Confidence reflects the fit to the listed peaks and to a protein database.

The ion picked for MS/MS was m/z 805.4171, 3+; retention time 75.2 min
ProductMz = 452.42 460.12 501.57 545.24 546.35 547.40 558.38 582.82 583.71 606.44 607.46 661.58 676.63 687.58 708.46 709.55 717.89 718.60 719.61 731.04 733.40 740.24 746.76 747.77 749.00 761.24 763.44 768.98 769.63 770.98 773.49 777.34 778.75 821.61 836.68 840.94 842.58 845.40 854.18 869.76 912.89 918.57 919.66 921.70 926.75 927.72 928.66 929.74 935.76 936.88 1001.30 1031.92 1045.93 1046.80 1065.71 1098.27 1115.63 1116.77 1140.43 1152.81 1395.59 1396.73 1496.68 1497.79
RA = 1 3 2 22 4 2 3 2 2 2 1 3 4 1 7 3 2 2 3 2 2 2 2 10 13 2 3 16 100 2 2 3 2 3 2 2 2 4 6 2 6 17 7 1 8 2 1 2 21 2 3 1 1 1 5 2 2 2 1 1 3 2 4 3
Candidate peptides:
* (+304.21)-SVDLAQFSENTPLYPIC(+57.02)R: 99%
Chemical formula: C100[13C]7H168N27[15N]O33S
Calculated mass: 2413.2255 Da
Share of listed intensity explained: 35%
Bond coverage: 7 of 17
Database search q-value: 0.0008
Marked peaks:
545.24  y4
546.35  y4 M+1
558.38  y9-H2O++
606.44  b3
708.46  y5
709.55  y5 M+1
719.61  b4
749.00  y12++ or b11++
821.61  y6
854.18  b13++
918.57  y7 or b6
926.75  b14-H2O++
935.76  b14++
1065.71  b7
1395.59  b10
1396.73  b10 M+1

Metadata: Taxonomy: Rattus rattus. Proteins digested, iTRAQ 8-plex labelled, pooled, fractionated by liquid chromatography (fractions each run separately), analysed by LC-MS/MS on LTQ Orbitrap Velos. Sample conditions: material: INS-1E insulinoma cells; strain: INS-1E. The proteins underwent trypsin digestion. The instrument in this experiment was LTQ Orbitrap Velos; ions were fragmented by CID. Low-resolution MS/MS; allow 0.5 m/z on fragment masses.